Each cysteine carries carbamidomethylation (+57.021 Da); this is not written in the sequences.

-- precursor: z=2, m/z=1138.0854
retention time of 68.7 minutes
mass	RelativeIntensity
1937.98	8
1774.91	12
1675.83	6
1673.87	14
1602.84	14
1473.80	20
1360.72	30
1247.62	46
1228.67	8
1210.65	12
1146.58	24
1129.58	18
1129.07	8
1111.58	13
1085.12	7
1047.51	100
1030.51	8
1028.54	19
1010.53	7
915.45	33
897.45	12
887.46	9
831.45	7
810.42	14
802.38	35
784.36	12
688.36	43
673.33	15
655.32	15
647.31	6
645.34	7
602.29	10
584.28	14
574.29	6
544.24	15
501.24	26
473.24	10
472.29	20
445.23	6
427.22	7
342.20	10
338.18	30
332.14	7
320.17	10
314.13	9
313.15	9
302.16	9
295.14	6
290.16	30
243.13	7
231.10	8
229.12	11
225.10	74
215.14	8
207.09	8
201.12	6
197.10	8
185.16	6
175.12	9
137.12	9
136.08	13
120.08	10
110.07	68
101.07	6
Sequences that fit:
1. HSLYTAELITVPFDSESPIR [0.99]
Modifications: none; Theoretical neutral mass: 2274.1532 Da; Precursor mass error: +1.3 ppm; Source protein: ATPase family AAA domain-containing protein 5 (ATAD5, Q96QE3); Precursor neutral mass: 2274.156 Da
Matched peaks: 175.12 y1 | 472.29 y4 | 688.36 y6 | 1047.51 y9 | 1146.58 y10 | 1247.62 y11 | 1360.72 y12 | 1473.80 y13 | 1602.84 y14 | 1673.87 y15 | 1774.91 y16 | 1937.98 y17 | 225.10 b2 | 338.18 b3 | 501.24 b4 | 602.29 b5 | 673.33 b6 | 802.38 b7 | 915.45 b8 | 1028.54 b9 | 1129.58 b10 | 207.09 b2-H2O | 320.17 b3-H2O | 584.28 b5-H2O | 655.32 b6-H2O | 784.36 b7-H2O | 897.45 b8-H2O | 1010.53 b9-H2O | 1111.58 b10-H2O | 1210.65 b11-H2O | 197.10 a2 | 887.46 a8 | 1129.07 parent-H2O++ | 201.12 int SL | 215.14 int IT | 243.13 int EL | 314.13 int ESP | 427.22 int ESPI | 110.07 imm. H | 120.08 imm. F | 136.08 imm. Y

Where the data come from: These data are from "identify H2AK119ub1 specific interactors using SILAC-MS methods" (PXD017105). The biological material was derived from Homo sapiens. Experimental condition: strain: HEK293T; material: nuclear extract pull-down; extract: mononucleosome pull-down, in-gel digest; bait: H2AK119ub1 mononucleosome and unmodified H2A mononucleosome mixed. Protease for the digest: trypsin. Fragmentation was carried out by HCD, with Q Exactive as the instrument.